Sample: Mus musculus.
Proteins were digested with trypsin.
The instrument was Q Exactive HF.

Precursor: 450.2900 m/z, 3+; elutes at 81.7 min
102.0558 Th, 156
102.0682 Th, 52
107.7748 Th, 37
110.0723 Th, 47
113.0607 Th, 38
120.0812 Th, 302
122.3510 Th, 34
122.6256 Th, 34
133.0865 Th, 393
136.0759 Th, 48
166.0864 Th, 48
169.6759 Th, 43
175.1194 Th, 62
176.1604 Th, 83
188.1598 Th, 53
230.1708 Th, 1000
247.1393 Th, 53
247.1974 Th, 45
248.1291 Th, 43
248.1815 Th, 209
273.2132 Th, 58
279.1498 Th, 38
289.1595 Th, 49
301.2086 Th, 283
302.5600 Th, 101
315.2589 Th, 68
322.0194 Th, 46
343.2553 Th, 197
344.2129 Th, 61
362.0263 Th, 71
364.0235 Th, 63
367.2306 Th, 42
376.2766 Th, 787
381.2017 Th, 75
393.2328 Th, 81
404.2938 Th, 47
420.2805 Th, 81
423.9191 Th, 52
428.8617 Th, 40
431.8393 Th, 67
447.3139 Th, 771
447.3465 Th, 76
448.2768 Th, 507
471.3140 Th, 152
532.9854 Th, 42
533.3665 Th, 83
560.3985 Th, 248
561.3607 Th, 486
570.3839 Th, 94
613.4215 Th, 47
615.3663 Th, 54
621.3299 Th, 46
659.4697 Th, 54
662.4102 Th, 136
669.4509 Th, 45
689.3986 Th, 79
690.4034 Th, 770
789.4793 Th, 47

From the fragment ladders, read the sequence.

The precursor at m/z 450.2900 with charge 3+ has a neutral mass of 1347.848 Da.

With water plus a proton (19.018) as the starting point, the y ladder from the C-terminus reads:
y1 376.2766: +357.2588 = K(+229.16)
y2 447.3139: +71.0373 = A
y3 560.3985: +113.0846 = L/I
y4 659.4697: +99.0712 = V
Mass difference, last y ion to MH+: 689.39 = unidentified residues

b ions in order from the N-terminus, measured from a proton (1.007):
b1 301.2086: +300.2013 = A with the terminal +229.16
b2 448.2768: +147.0682 = F
b3 561.3607: +113.0839 = L/I
b4 690.4034: +129.0427 = E
b5 789.4793: +99.0759 = V
Mass difference, last b ion to MH+ minus H2O: 541.37 = unidentified residues

The peptide that matches is (tmt)-AFLEVLAK(tmt), with a calculated mass of 1347.853 Da. The mass differences alone cannot distinguish L from I.

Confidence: 90%
Fragment ions: 102.0558 (imm(E)), 120.0812 (imm(F)), 230.1708 (intact tag), 273.2132 (a1), 301.2086 (b1), 376.2766 (y1), 420.2805 (a2), 447.3139 (y2), 448.2768 (b2), 533.3665 (a3), 560.3985 (y3), 561.3607 (b3), 659.4697 (y4), 662.4102 (a4), 690.4034 (b4), 789.4793 (b5)